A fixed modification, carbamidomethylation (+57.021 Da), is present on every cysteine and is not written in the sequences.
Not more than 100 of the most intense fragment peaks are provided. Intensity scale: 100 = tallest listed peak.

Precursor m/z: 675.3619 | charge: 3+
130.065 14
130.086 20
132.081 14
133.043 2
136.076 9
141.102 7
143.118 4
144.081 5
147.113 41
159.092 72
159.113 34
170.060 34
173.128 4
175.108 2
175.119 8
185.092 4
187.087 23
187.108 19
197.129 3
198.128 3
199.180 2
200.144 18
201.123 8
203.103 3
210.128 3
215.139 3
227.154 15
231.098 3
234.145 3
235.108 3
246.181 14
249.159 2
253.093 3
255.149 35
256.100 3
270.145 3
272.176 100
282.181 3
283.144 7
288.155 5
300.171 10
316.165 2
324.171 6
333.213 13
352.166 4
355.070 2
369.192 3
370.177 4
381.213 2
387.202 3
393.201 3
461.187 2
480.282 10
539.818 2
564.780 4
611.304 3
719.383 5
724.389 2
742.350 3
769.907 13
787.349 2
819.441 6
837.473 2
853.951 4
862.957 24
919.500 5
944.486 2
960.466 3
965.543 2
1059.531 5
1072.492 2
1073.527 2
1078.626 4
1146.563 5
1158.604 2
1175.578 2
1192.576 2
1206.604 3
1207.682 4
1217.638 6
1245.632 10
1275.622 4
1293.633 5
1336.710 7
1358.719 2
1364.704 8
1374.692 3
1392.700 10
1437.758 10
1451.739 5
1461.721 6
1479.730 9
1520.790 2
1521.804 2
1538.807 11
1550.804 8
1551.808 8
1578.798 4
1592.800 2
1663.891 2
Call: WISVTTEEIRETVFSVK, 0.99
Modified residues: none; Calculated monoisotopic mass: 2023.0626 Da; Bonds covered: 12 of 16; Order not fixed by the main ion series: R10-V13
Fragment annotation: y1-NH3 = 130.086 | y1 = 147.113 | imm. W = 159.092 | int(SV-CO) = 159.113 | int(IS-CO) = 173.128 | int(TT-CO) = 175.108 | int(TT-H2O) = 185.092 | int(SV) = 187.108 | int(IS) = 201.123 | int(TT) = 203.103 | int(TE) = 231.098 | int(FS) = 235.108 | y2 = 246.181 | int(SVT-H2O) = 270.145 | a2 = 272.176 | int(SVT) = 288.155 | b2 = 300.171 | y3 = 333.213 | b3-H2O = 369.192 | b3 = 387.202 | int(TTEE) = 461.187 | y4 = 480.282 | y9^2+ = 539.818 | y12^2+ = 719.383 | y13^2+ = 769.907 | y14^2+ = 819.441 | y15-H2O^2+ = 853.951 | y15^2+ = 862.957 | y16^2+ = 919.500 | y8 = 965.543 | b9 = 1059.531 | y9 = 1078.626 | y11 = 1336.710 | y12 = 1437.758 | y13-H2O = 1520.790 | y13-H2O 13C = 1521.804 | y13 = 1538.807

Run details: The sample under study is from Homo sapiens. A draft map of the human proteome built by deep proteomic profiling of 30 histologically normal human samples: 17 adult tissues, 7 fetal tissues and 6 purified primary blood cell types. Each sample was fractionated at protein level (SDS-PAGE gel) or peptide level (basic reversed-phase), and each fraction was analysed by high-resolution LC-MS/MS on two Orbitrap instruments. Sample details: clinical group: histologically normal; time: fetal; material: heart; extract: SDS-PAGE gel protein fractionation; method: gel fractionation, LTQ Orbitrap Velos; fraction: 03. Digestion protease: trypsin. Precursors were fragmented using HCD.